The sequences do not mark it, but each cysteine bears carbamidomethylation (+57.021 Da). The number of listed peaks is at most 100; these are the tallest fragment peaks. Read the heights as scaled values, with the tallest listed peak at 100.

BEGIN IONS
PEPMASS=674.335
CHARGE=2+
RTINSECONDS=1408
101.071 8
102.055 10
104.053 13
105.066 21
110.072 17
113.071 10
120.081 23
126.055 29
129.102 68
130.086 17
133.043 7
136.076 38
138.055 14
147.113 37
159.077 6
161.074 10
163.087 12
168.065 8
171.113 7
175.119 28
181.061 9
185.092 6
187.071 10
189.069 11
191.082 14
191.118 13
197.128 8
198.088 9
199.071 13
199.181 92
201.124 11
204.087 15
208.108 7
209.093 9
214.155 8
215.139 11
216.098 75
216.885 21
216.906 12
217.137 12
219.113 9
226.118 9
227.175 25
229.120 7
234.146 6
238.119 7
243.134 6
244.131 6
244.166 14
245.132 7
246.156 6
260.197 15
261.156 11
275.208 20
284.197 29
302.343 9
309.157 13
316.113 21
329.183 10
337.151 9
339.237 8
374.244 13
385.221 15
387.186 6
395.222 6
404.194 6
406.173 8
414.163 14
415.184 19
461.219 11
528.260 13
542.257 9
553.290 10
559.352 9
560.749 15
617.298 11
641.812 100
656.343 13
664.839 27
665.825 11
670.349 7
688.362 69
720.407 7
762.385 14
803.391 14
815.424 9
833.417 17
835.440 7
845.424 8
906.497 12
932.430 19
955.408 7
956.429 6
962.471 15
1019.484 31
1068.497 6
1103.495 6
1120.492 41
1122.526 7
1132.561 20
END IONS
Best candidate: SQLGEASTLGCPK
Posterior probability: 75%
Other candidates: SQLGEASTIGCPK [25%]
Mass alone cannot separate the I and L versions.
Fragment ions (top candidate): 101.07 (imm(Q)), 102.06 (imm(E)), 129.10 (y1-H2O), 130.09 (y1-NH3), 133.04 (imm(C(cam))), 147.11 (y1), 198.09 (b2-H2O), 199.07 (b2-NH3), 216.10 (b2), 244.17 (y2), 329.18 (b3), 404.19 (y3), 461.22 (y4), 665.83 (parent-NH3(2+)), 762.39 (y7), 833.42 (y8), 962.47 (y9), 1019.48 (y10), 1132.56 (y11)
Looks chimeric with: LLGMEDPSNDKK, charge 2, m/z 673.84; its peaks: 227.18 (b2), 275.21 (y2), 284.20 (b3), 688.36 (y6), 803.39 (y7), 932.43 (y8), 1120.49 (y10)

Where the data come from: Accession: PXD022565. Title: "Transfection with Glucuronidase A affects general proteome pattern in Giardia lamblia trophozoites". Sample organism: Giardia duodenalis assemblage B. Experimental condition: strain: WBC6; material: trophozoites; genotype: wild type (untransfected); medium: modified TYI-S-33. The protease used was trypsin. Precursors were fragmented using HCD; instrument: Q Exactive HF.